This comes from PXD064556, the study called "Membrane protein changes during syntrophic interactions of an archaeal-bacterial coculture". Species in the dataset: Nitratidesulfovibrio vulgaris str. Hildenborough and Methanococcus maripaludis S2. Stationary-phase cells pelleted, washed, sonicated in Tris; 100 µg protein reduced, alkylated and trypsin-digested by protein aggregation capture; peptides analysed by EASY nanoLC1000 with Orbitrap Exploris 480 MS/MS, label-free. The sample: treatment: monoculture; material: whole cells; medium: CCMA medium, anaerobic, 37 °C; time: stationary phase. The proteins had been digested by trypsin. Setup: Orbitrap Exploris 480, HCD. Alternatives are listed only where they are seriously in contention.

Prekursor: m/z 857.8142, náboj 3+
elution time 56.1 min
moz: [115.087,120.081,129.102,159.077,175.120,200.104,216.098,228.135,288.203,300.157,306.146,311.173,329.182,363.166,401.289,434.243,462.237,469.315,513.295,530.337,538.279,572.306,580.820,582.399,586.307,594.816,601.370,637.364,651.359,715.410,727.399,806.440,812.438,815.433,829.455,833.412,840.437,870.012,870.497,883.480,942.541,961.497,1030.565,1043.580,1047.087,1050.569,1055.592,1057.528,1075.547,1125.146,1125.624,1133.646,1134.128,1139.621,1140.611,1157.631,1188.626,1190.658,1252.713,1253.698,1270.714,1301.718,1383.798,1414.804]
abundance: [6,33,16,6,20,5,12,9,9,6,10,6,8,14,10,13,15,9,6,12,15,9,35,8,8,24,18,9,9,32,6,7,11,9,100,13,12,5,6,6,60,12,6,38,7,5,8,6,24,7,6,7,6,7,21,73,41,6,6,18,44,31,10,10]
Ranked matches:
1. TGFGVEELKNLIINTLNNAEIIR: very high, 99%
Mods: none
Formula: C114H191N31O36
Intensity explained: 84%
Backbone bonds with an ion: 19 of 22
Protein match: Selenocysteine-specific elongation factor (selB, Q6LXL4)
Observed mass: 2570.421 Da
Fragment ions:
- y7, 829.46
- y10, 1157.63
- y8, 942.54
- y11, 1270.71
- b11, 1188.63
- y9, 1043.58
- imm. F, 120.08
- y6, 715.41
- b12, 1301.72
- b11^2, 594.82
- b10, 1075.55
- y10-17, 1140.61
- y1, 175.12
- y11-17, 1253.70
- y5, 601.37
- b5, 462.24
- b10^2, 538.28
- b4, 363.17
- b8, 833.41
- a5, 434.24
- y4, 530.34
- b9, 961.50
- int(NT), 216.10
- y7-17, 812.44
- y3, 401.29
- b13, 1414.80
- y12, 1383.80
- b3, 306.15
- y2, 288.20
- int(LKNL), 469.32
- int(NL), 228.14
- b12^2, 651.36
- b11-17^2, 586.31
- y18^2, 1055.59
- int(INT), 329.18
- y18-17^2, 1047.09
- b15-18^2, 806.44
- y20^2, 1133.65
- y20-17^2, 1125.15
- y10-18, 1139.62
- b10-18, 1057.53
- b2, 159.08
- b22-17^2, 1190.66
- int(INT-18), 311.17
- y11-18, 1252.71
- y15^2, 870.01